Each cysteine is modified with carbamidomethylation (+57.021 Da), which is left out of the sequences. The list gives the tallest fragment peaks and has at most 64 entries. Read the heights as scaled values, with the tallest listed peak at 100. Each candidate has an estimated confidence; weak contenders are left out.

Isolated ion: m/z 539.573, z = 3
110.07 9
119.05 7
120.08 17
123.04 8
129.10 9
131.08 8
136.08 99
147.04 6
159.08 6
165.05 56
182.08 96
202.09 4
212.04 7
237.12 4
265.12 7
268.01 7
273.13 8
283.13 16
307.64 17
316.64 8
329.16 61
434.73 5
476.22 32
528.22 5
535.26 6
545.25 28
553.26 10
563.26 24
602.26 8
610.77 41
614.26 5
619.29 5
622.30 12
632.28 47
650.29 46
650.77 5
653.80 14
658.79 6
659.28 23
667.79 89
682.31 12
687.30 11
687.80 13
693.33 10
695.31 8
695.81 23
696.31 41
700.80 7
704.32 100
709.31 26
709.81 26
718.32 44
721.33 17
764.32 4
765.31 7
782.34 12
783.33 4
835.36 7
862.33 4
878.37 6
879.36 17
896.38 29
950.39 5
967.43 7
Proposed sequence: RGDFSSANNRDNTY
Chance of being right: 99%
Modifications: none; Chemical formula: C65H97N23O26; Monoisotopic mass: 1615.6975 Da; Cleavages seen: 10 of 13; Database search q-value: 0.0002; Protein's organism: Homo sapiens; Neutral mass: 1615.697 Da; Order not fixed by the main ion series: R1-D3, N9-R10
Fragment matches:
182.08: y1
283.13: y2
782.34: y6
896.38: y7
967.43: y8
329.16: b3
476.22: b4
563.26: b5
650.29: b6
721.33: b7
835.36: b8
553.26: b10 2+
610.77: b11 2+
667.79: b12 2+
718.32: b13 2+
265.12: y2-H2O
765.31: y6-NH3
878.37: y7-H2O
879.36: y7-NH3
950.39: y8-NH3
545.25: b5-H2O
273.13: b5-H2O 2+
632.28: b6-H2O
316.64: b6-H2O 2+
602.26: b11-NH3 2+
658.79: b12-H2O 2+
659.28: b12-NH3 2+
709.31: b13-H2O 2+
709.81: b13-NH3 2+
535.26: a5
622.30: a6
693.33: a7
131.08: int(SA-CO)
159.08: int(SA)
120.08: imm. F
136.08: imm. Y

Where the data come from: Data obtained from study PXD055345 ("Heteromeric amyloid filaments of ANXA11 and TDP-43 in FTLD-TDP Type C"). Sample species: Homo sapiens. Digestion was done with chymotrypsin. Instrument = Q Exactive Plus; fragmentation = HCD.